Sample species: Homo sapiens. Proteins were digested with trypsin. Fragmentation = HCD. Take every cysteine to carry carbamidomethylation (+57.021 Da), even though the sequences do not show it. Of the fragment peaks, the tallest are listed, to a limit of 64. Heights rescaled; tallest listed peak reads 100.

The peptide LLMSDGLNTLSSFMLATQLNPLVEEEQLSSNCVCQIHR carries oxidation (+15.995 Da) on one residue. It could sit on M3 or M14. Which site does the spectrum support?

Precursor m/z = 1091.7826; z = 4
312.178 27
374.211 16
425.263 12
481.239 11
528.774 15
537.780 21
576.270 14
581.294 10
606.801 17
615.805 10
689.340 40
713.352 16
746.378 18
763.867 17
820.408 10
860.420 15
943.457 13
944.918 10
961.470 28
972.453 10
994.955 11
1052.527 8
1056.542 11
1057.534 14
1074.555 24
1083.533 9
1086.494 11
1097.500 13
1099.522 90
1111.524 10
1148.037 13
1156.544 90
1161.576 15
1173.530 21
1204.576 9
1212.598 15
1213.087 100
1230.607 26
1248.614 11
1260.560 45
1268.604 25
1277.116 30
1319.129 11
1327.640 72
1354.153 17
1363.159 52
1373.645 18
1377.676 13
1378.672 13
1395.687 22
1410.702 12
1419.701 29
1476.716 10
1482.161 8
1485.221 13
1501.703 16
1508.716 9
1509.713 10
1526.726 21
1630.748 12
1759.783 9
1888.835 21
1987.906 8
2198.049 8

M3 fits b9 at 961.470, b10 at 1074.555 and b13 at 1395.687; the alternative, M14, fails to. It is on M3, making the peptide LLM[+15.9949]SDGLNTLSSFMLATQLNPLVEEEQLSSNCVCQIHR.

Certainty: high, 99%
Annotated peaks: 312.178 y2, 374.211 b3, 425.263 y3, 576.270 b5, 713.352 y5, 746.378 b7, 860.420 b8, 943.457 b9-H2O, 944.918 y15^2, 961.470 b9, 972.453 y7, 1056.542 b10-H2O, 1057.534 b10-NH3, 1074.555 b10, 1086.494 y8, 1099.522 y18^2, 1148.037 y19-NH3^2, 1156.544 y19^2, 1161.576 b11, 1173.530 y9, 1204.576 y20-NH3^2, 1213.087 y20^2, 1230.607 b12-H2O, 1248.614 b12, 1260.560 y10, 1268.604 y21-NH3^2, 1277.116 y21^2, 1319.129 y22-NH3^2, 1327.640 y22^2, 1354.153 y23-H2O^2, 1363.159 y23^2, 1373.645 y11, 1377.676 b13-H2O, 1378.672 b13-H2O 13C, 1395.687 b13, 1410.702 y24-H2O^2, 1419.701 y24^2, 1476.716 y25-NH3^2, 1485.221 y25^2, 1501.703 y12, 1508.716 b14-H2O, 1509.713 b14-NH3, 1526.726 b14, 1630.748 y13, 1759.783 y14, 1888.835 y15, 1987.906 y16, 2198.049 y18